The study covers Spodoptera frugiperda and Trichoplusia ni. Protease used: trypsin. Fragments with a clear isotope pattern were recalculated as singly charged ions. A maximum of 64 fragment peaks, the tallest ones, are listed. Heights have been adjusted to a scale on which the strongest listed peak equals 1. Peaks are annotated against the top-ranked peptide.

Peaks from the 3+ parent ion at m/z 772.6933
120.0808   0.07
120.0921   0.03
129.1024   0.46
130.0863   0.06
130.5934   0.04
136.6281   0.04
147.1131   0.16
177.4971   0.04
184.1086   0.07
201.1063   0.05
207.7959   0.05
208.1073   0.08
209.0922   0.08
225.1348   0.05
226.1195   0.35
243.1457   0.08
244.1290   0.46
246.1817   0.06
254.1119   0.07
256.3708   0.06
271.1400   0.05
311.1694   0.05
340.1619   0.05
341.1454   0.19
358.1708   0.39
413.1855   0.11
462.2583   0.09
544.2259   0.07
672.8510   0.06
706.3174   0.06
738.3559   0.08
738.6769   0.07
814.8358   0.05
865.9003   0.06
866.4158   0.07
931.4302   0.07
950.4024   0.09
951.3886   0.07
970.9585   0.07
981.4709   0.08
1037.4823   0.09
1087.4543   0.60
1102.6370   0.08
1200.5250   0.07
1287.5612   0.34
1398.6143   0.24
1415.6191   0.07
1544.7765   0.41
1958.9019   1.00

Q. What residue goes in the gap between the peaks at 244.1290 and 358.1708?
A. The gap equals 114.0418 and corresponds to asparagine (N), which has a residue mass of 114.0429.

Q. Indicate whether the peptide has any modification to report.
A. No, none to report.

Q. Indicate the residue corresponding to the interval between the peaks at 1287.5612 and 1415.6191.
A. Measured gap 128.0579 versus residue mass 128.0586: a match to glutamine (Q).

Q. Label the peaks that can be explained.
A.
147.1131 → y(1)
246.1817 → y(2)
462.2583 → y(4)
706.3174 → y(6)
950.4024 → y(8)
1087.4543 → y(9)
544.2259 → y(9)++
1200.5250 → y(10)
1287.5612 → y(11)
1415.6191 → y(12)
865.9003 → y(15)++
931.4302 → y(16)++
1958.9019 → y(17)
244.1290 → b(2)
358.1708 → b(3)
129.1024 → y(1)-H2O
130.0863 → y(1)-NH3
1398.6143 → y(12)-NH3
970.9585 → y(17)-H2O++
226.1195 → b(2)-H2O
340.1619 → b(3)-H2O
341.1454 → b(3)-NH3
243.1457 → int(KN)

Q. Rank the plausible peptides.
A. DKNPMTTLQSIHEDEDESVK
How sure: 99%

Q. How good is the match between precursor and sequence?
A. The theoretical value, m/z 772.6935, yields a relative error of -0.3 ppm.

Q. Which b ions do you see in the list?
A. b2 and b3.